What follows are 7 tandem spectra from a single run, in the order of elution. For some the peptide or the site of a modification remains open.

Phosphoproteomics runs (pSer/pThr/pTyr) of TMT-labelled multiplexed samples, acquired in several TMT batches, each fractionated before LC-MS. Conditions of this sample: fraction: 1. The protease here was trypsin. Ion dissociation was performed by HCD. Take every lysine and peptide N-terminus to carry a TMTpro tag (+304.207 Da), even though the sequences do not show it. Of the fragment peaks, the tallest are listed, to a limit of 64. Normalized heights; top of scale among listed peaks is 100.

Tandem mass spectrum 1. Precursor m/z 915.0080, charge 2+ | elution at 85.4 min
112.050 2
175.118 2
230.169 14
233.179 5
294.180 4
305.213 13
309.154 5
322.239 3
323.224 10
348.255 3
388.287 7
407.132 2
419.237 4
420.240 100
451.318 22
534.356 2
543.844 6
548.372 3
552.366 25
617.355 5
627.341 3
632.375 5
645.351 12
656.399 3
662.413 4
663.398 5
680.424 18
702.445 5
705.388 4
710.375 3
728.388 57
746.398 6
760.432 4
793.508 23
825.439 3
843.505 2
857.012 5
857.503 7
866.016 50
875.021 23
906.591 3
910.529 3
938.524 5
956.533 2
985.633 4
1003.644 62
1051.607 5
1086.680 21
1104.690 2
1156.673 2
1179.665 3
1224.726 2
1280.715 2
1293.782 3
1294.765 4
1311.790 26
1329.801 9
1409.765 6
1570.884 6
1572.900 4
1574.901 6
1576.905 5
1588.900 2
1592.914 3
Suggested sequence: DPQT(+79.97)PILQTK [secure]
Error: +1.2 ppm
Assigned peaks: {"305.213": "tag ion", "407.132": "PQT(+79.97) internal", "420.240": "b1", "451.318": "y1", "534.356": "y2-H2O", "543.844": "y7-H3PO4++", "552.366": "y2", "617.355": "a3", "627.341": "b3-H2O", "645.351": "b3", "656.399": "y9-H3PO4++", "662.413": "y3-H2O", "663.398": "y3-NH3", "680.424": "y3", "705.388": "y9++", "728.388": "b4-H3PO4", "793.508": "y4", "825.439": "b5-H3PO4", "866.016": "p-H3PO4++", "906.591": "y5", "938.524": "b6-H3PO4", "985.633": "y6-H2O", "1003.644": "y6", "1051.607": "b7-H3PO4", "1086.680": "y7-H3PO4", "1179.665": "b8-H3PO4", "1280.715": "b9-H3PO4", "1311.790": "y9-H3PO4", "1409.765": "y9"}

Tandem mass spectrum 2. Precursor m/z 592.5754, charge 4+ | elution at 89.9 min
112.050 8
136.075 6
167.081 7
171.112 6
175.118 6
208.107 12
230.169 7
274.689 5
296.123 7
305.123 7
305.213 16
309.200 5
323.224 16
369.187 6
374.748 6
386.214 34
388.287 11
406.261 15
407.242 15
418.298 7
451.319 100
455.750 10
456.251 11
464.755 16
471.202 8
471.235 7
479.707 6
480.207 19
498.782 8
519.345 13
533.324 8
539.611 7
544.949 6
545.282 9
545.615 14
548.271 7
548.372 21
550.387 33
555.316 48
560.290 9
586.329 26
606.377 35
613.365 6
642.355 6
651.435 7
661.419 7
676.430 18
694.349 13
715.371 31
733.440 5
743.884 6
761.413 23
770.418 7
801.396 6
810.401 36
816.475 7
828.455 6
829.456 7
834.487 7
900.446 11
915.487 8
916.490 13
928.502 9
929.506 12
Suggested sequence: LERPPET(+79.97)PTVDPTVK [favoured]
Assigned peaks: {"305.213": "tag ion", "374.748": "y4++", "418.298": "b1", "451.319": "y1", "519.345": "a2", "550.387": "y2", "555.316": "b7-H3PO4++", "651.435": "y3", "694.349": "b9-H2O++", "743.884": "b10-H2O++", "761.413": "b11-H3PO4++", "801.396": "b11-H2O++", "810.401": "b11++", "900.446": "b13-H2O++"}

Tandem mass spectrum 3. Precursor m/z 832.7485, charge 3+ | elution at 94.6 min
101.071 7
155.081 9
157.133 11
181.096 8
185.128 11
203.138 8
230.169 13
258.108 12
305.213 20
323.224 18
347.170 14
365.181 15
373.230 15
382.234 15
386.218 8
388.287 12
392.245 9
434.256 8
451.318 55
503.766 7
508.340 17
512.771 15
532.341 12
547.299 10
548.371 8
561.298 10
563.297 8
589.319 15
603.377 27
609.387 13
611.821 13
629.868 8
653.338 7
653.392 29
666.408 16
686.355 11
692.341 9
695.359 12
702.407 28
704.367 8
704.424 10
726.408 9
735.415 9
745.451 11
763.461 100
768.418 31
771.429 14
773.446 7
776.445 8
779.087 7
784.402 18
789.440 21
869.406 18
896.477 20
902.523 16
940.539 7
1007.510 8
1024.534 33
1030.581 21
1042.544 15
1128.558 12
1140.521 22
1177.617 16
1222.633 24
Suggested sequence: NLATS(+79.97)ADT(+79.97)PPSTIPGTGK [probable]
Error: +1.2 ppm
Assigned peaks: {"305.213": "tag ion", "373.230": "y5-H2O++", "382.234": "y5++", "451.318": "y1", "508.340": "y2", "532.341": "b2", "603.377": "b3", "609.387": "y3", "629.868": "y10++", "666.408": "y4", "704.424": "b4", "745.451": "y5-H2O", "763.461": "y5", "773.446": "b5-H3PO4", "1140.521": "b8-H3PO4"}

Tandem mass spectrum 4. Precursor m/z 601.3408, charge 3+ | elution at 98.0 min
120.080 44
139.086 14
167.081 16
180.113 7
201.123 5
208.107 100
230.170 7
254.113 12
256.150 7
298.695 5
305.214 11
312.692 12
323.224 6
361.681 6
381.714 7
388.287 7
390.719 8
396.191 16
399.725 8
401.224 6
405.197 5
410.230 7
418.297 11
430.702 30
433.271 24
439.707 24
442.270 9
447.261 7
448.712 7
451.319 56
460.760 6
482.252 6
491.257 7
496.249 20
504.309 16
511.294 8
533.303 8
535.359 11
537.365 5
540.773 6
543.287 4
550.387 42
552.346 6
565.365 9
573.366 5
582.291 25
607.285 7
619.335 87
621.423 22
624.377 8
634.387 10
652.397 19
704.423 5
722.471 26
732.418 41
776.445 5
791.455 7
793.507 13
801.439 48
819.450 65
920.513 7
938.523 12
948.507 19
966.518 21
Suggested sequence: HS(+79.97)LSSLATAVK [secure]
Error: +0.5 ppm
Assigned peaks: {"256.150": "b2-H3PO4++", "305.214": "tag ion", "312.692": "b3-H3PO4++", "361.681": "b3++", "396.191": "b4-H2O++", "399.725": "b5-H3PO4++", "405.197": "b4++", "439.707": "b5-H2O++", "442.270": "b1", "448.712": "b5++", "451.319": "y1", "496.249": "b6-H2O++", "511.294": "b2-H3PO4", "540.773": "b7++", "550.387": "y2", "582.291": "b8-H2O++", "621.423": "y3", "624.377": "b3-H3PO4", "722.471": "y4", "793.507": "y5"}

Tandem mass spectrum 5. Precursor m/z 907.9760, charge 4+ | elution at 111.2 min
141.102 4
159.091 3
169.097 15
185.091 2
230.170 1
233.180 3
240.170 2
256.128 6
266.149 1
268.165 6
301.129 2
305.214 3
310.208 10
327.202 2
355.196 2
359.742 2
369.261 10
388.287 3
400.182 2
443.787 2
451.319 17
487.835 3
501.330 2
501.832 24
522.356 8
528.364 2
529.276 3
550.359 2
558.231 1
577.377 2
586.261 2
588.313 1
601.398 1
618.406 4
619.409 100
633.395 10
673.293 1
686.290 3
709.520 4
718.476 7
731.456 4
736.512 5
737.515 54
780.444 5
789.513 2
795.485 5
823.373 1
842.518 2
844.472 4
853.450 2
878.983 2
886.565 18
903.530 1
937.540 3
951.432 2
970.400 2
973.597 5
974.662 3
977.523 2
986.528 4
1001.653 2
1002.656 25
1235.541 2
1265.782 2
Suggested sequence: KPPAPPS(+79.97)PVQSQS(+79.97)PSTNWSPAVPAK at M+1 [uncertain] or KPPAPPS(+79.97)PVQS(+79.97)QSPSTNWSPAVPAK at M+1 [uncertain]
The peaks do not settle the modification site.
Assigned peaks, taking the likeliest candidate: {"141.102": "PA-CO internal", "159.091": "immonium W", "169.097": "PA internal", "185.091": "PS internal", "256.128": "SPA internal", "266.149": "PPA internal", "268.165": "PAV internal", "301.129": "NW internal", "305.214": "tag ion", "310.208": "y3++", "355.196": "SPAV internal", "359.742": "y4++", "369.261": "b1++", "400.182": "PSTN internal", "443.787": "y6++", "451.319": "y1", "501.832": "b4++", "522.356": "y2", "550.359": "b5++", "558.231": "PPS(+79.97)PV internal", "586.261": "PSTNW internal", "601.398": "y3-H2O", "619.409": "y3", "633.395": "b7-H3PO4++", "673.293": "PSTNWS internal", "686.290": "PPS(+79.97)PVQ internal", "709.520": "a1", "718.476": "y4", "731.456": "b9-H3PO4++", "737.515": "b1", "780.444": "b9++", "789.513": "y5", "795.485": "b10-H3PO4++", "844.472": "b10++", "878.983": "b11-H2O++", "886.565": "y6", "973.597": "y7", "974.662": "a4", "986.528": "b13-H3PO4++", "1002.656": "b4", "1265.782": "b7-H3PO4"}

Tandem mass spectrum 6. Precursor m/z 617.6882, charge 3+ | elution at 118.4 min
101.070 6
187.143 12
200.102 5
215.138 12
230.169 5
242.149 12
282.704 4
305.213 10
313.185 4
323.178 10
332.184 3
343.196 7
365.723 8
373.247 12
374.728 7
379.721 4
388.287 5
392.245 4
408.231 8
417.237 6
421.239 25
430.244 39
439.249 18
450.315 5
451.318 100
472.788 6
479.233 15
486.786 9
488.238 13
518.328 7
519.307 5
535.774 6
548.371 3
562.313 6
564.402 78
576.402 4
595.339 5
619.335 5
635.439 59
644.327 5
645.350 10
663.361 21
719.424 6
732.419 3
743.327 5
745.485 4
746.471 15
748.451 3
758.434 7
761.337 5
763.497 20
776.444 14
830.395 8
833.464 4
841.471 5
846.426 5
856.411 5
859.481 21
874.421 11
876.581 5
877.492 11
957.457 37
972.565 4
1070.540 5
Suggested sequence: ST(+79.97)STITLQALK [uncertain] or STS(+79.97)TITLQALK [outside chance]
The peaks do not settle the modification site.
Assigned peaks, taking the likeliest candidate: {"101.070": "immonium Q", "187.143": "TI-CO internal", "200.102": "QA internal", "215.138": "TI internal", "242.149": "LQ internal", "282.704": "y2++", "305.213": "tag ion", "313.185": "LQA internal", "343.196": "TLQ internal", "392.245": "b1", "451.318": "y1", "562.313": "b3-H3PO4", "564.402": "y2", "635.439": "y3", "663.361": "b4-H3PO4", "743.327": "b4-H2O", "745.485": "y4-H2O", "746.471": "y4-NH3", "761.337": "b4", "763.497": "y4", "776.444": "b5-H3PO4", "846.426": "a5", "856.411": "b5-H2O", "874.421": "b5", "876.581": "y5", "877.492": "b6-H3PO4", "957.457": "b6-H2O", "1070.540": "b7-H2O"}

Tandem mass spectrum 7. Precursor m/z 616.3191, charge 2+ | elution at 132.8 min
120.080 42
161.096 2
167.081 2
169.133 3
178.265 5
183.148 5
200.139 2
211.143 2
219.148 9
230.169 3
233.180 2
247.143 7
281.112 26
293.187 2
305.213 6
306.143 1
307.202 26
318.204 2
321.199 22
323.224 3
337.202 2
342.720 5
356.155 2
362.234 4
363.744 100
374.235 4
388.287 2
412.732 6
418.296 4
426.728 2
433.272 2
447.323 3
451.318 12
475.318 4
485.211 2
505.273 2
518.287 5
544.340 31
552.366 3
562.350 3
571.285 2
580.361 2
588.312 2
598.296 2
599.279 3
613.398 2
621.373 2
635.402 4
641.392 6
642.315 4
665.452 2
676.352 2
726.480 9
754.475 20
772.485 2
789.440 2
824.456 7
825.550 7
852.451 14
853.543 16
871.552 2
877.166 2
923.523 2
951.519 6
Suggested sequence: GIS(+79.97)PIVFD [secure]
Error: +1.2 ppm
Cleavage: one end was not made by the enzyme
Assigned peaks: {"120.080": "immonium F", "281.112": "y2", "305.213": "tag ion", "362.234": "b1", "447.323": "a2", "475.318": "b2", "544.340": "b3-H3PO4", "641.392": "b4-H3PO4", "642.315": "b3", "754.475": "b5-H3PO4", "824.456": "a5", "852.451": "b5", "853.543": "b6-H3PO4", "923.523": "a6", "951.519": "b6"}